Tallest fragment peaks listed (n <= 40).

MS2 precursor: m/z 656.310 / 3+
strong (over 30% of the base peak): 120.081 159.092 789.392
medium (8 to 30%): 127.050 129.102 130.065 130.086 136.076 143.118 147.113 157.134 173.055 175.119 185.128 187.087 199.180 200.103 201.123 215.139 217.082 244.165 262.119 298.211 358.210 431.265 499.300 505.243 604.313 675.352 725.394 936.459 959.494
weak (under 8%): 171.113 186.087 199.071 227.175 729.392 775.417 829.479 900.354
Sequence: GDSETDLEALFNAVM[Oxidation]NPK, almost certain, 99%
Modifications: oxidation on M15 | Chemical formula: C83H131N21O32S | Matched intensity: 64% | Bond coverage: 9 of 17 | Protein match: Transcriptional coactivator YAP1 (YAP1, P46937) | Protein positions: 59-76 | Neutral mass: 1965.908 Da | Order not shown by the fragments: G1-D2, S3-L10
Peak annotations: 147.113 is y1 | 244.165 is y2 | 358.210 is y3 | 505.243 is y4 | 604.313 is y5 | 675.352 is y6 | 789.392 is y7 | 936.459 is y8 | 173.055 is b2 | 129.102 is y1-H2O | 130.086 is y1-NH3 | 725.394 is y7-CH4SO | 900.354 is b9-H2O | 143.118 is int(AV-CO) | 157.134 is int(AL-CO) | 171.113 is int(AV) | 185.128 is int(AL) | 186.087 is int(NA) | 199.071 is int(SE-H2O) | 217.082 is int(SE) | 262.119 is int(FN) | 120.081 is imm F

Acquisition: The sample derives from Homo sapiens. Experimental condition: strain: SUM159; material: cancer cells; resistance: MZ1-resistant; extract: total proteome. The digesting enzyme was trypsin. The peptide ions were fragmented by HCD.